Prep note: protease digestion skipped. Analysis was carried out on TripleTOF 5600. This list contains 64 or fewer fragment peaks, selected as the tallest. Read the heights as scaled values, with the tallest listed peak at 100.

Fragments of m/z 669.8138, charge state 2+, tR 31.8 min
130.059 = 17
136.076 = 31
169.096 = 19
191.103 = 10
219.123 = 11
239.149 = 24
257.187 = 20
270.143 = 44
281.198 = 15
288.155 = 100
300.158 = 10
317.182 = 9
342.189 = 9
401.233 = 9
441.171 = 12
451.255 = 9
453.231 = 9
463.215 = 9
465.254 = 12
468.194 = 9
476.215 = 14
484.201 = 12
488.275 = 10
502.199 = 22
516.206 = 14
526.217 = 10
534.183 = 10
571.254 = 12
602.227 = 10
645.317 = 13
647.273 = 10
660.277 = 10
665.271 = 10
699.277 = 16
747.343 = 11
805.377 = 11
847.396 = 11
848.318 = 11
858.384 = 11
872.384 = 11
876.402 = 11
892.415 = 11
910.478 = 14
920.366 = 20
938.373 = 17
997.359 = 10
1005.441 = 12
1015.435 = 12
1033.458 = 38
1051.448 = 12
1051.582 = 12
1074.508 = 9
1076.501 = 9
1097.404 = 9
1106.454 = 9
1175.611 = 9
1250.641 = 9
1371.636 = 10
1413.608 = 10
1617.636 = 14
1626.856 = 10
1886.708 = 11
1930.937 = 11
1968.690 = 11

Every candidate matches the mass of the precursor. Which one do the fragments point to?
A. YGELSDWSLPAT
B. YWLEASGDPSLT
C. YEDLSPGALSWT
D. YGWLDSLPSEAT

The answer is A. b and y ions with a match: 8 for A, 2 for B, 0 for C and 1 for D.

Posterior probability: 99%
Ion assignments: imm Y 136.076 | y2 191.103 | y3-H2O 270.143 | y3 288.155 | y4 401.233 | b4 463.215 | y5 488.275 | b6-H2O 647.273 | b6 665.271 | y8-H2O 858.384 | y8 876.402 | b8-H2O 920.366 | b8 938.373 | b9-H2O 1033.458 | b9 1051.448